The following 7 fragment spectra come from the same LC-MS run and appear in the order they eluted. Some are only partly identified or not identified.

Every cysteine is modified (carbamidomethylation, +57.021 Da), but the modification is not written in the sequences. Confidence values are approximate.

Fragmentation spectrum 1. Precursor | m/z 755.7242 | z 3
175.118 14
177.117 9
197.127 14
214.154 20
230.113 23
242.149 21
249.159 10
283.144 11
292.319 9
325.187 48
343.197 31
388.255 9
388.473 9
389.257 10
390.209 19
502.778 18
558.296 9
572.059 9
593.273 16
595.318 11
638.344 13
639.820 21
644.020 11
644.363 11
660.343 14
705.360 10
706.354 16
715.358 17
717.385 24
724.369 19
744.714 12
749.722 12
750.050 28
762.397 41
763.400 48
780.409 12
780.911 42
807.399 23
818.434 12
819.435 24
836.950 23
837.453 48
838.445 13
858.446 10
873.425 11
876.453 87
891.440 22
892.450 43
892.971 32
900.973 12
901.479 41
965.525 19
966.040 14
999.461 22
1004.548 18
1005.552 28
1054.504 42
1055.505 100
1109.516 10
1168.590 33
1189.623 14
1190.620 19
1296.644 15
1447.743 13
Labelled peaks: 175.118 y1 | 390.209 y3 | 502.778 y9^2 | 558.296 y10-NH3^2 | 595.318 y11^2 | 705.360 b6 | 715.358 y13-NH3^2 | 749.722 parent-NH3^3 | 750.050 parent-NH3^3+i | 780.409 y14^2 | 780.911 y14^2+i | 818.434 b7 | 819.435 y7 | 836.950 y15^2 | 837.453 y15^2+i | 858.446 y8-H2O | 876.453 y8 | 900.973 y16^2 | 901.479 y16^2+i | 1004.548 y9 | 1005.552 y9+i | 1189.623 y11 | 1190.620 y11+i
Proposed sequence: N[Deamidated]GYKQLLQEGQKGTSQISQR isolated at M+1 (55%); or NGYKQ[Deamidated]LLQEGQKGTSQISQR isolated at M+1 (35%)

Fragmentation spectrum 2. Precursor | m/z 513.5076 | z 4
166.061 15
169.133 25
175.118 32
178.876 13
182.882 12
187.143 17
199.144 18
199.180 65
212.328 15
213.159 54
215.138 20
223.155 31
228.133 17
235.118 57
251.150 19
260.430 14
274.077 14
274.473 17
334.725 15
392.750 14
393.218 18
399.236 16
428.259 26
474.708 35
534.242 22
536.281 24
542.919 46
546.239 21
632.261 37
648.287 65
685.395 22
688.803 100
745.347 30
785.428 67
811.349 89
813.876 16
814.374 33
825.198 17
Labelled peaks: 175.118 y1 | 187.143 internal-LT-CO | 199.180 a2 | 215.138 internal-LT | 223.155 internal-HI-CO | 235.118 internal-PH | 251.150 internal-HI | 474.708 y7^2 | 534.242 y4 | 542.919 y13^3 | 546.239 y8^2 | 632.261 y10^2 | 648.287 y5 | 688.803 y11^2 | 745.347 y12^2 | 811.349 y6 | 813.876 y13^2
Proposed sequence: ILTPHILGDE[Methyl]HYNCAQR (85%); or something unlisted (15%)
Matched intensity: 60%

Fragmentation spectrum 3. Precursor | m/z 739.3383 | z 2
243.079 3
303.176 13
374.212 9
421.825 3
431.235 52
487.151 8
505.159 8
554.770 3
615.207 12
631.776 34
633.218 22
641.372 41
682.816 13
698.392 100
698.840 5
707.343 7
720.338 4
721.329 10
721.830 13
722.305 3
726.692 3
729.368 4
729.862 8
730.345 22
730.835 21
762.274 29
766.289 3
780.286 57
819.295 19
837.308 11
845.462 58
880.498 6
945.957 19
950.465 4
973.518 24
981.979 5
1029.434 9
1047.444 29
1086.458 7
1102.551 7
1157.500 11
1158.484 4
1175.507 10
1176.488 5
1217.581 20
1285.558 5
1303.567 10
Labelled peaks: 243.079 b2-H2O | 303.176 y2 | 374.212 y3 | 431.235 y4 | 487.151 b4-H2O | 505.159 b4 | 615.207 b5-H2O | 633.218 b5 | 641.372 y6 | 682.816 y12^2 | 698.392 y7 | 707.343 parent-CH4SO^2 | 762.274 b6-H2O | 780.286 b6 | 819.295 b7-H2O | 837.308 b7 | 845.462 y8 | 973.518 y9 | 1029.434 b9-H2O | 1047.444 b9 | 1086.458 b10-H2O | 1157.500 b11-H2O | 1158.484 b11-NH3 | 1175.507 b11 | 1217.581 y11 | 1285.558 b12-H2O | 1303.567 b12
Proposed sequence: [Acetyl]-AM[Oxidation]DEQFGPLGAQR (70%); or something unlisted (30%)

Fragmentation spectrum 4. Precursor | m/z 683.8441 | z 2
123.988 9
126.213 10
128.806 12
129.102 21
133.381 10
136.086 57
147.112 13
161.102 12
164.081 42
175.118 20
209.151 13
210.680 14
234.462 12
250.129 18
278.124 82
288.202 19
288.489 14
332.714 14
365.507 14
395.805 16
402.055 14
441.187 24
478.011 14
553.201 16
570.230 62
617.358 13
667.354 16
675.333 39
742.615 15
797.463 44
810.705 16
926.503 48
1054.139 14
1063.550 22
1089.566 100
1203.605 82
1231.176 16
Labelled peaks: 136.086 a1 | 164.081 b1 | 175.118 y1 | 250.129 a2 | 278.124 b2 | 441.187 b3 | 553.201 b4-NH3 | 570.230 b4 | 667.354 y7-NH3 | 675.333 parent-NH3^2 | 797.463 y8 | 926.503 y9 | 1089.566 y10 | 1203.605 y11
Proposed sequence: [Delta:H(2)C(2)]-HNYEIPGIGGQR (40%); or something unlisted (60%)

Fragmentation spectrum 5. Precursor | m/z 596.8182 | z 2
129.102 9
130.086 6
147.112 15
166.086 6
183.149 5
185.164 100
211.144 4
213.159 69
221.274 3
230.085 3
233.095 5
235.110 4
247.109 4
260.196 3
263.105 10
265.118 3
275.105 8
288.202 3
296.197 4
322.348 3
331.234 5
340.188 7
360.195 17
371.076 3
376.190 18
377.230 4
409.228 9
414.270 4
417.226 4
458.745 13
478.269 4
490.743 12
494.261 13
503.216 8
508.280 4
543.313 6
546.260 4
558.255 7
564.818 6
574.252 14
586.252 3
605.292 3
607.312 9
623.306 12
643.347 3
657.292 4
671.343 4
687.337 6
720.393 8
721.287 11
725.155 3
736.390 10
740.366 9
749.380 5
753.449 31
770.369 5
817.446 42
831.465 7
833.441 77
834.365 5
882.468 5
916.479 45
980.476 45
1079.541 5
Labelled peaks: 129.102 y1-H2O | 130.086 y1-NH3 | 147.112 y1 | 183.149 internal-PL-CO | 185.164 a2 | 211.144 internal-PL | 213.159 b2 | 247.109 internal-VM[Oxidation] | 260.196 y2 | 296.197 b3-CH4SO | 331.234 y3 | 340.188 internal-PLE | 360.195 b3 | 417.226 y7^2 | 458.745 y8-CH4SO^2 | 490.743 y8^2 | 494.261 y4 | 503.216 internal-PLEM[Dioxidation] | 564.818 parent-CH4SO^2 | 574.252 internal-PLEM[Dioxidation]A | 605.292 y5-H2O | 623.306 y5 | 687.337 internal-PLEM[Dioxidation]AI | 736.390 y6 | 833.441 y7 | 916.479 y8-CH4SO | 980.476 y8 | 1079.541 y9
Proposed sequence: LVM[Oxidation]PLEM[Dioxidation]AIK (90%)
Matched intensity: 66%

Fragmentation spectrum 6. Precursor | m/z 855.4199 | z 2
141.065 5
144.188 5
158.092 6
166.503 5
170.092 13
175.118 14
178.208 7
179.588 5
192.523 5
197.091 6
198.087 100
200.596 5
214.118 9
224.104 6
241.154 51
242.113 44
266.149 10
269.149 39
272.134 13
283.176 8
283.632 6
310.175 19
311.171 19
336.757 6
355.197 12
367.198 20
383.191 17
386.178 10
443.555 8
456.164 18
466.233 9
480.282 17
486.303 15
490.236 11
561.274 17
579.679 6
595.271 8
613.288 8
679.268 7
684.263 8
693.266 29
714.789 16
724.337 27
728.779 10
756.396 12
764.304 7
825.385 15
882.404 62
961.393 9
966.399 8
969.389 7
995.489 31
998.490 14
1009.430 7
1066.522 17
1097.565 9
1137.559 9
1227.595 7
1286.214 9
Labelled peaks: 241.154 a2 | 269.149 b2 | 310.175 y2 | 355.197 a3 | 367.198 y3 | 383.191 b3 | 466.233 b4-H2O | 480.282 y4 | 595.271 b5-H2O | 613.288 b5 | 756.396 y6 | 998.490 y8 | 1097.565 y9
Proposed sequence: [Delta:H(2)C(2)]-LENTEVNQFELGYK (85%); or something unlisted (15%)
Matched intensity: 26%

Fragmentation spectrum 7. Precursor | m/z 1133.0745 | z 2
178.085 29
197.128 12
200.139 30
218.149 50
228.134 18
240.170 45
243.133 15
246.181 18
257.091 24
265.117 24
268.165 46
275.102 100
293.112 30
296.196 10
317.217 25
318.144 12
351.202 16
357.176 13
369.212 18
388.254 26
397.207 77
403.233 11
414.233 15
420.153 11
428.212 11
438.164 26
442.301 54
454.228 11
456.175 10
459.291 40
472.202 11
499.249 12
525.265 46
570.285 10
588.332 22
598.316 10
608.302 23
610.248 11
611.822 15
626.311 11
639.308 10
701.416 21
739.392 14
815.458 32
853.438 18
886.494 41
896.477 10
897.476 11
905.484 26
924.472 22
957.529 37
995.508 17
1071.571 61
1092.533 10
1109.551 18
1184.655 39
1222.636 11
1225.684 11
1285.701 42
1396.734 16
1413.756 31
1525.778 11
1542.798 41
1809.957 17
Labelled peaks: 178.085 a1 | 200.139 y2-H2O | 218.149 y2 | 228.134 internal-LN | 243.133 internal-IE | 265.117 a2 | 268.165 internal-PGI | 275.102 b2-H2O | 293.112 b2 | 317.217 y3 | 318.144 internal-YPG | 357.176 internal-NLE | 388.254 y4 | 397.207 internal-PGIE | 428.212 internal-GIEQ | 438.164 b3-H2O | 456.175 b3 | 459.291 y5 | 525.265 internal-PGIEQ | 588.332 y6 | 610.248 b5 | 626.311 internal-PGIEQT | 701.416 y7 | 815.458 y8 | 886.494 y9 | 896.477 y18-H2O^2 | 905.484 y18^2 | 957.529 y10 | 1071.571 y11 | 1184.655 y12 | 1285.701 y13 | 1396.734 y14-NH3 | 1413.756 y14 | 1525.778 y15-NH3 | 1542.798 y15 | 1809.957 y18
Proposed sequence: [Acetyl]-YSYPGIEQTLNAANLEAAVAK (75%); or something unlisted (25%)

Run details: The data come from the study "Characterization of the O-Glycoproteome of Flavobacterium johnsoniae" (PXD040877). Sample species: Flavobacterium johnsoniae UW101. Digestion: trypsin. Measured on Orbitrap Fusion Lumos.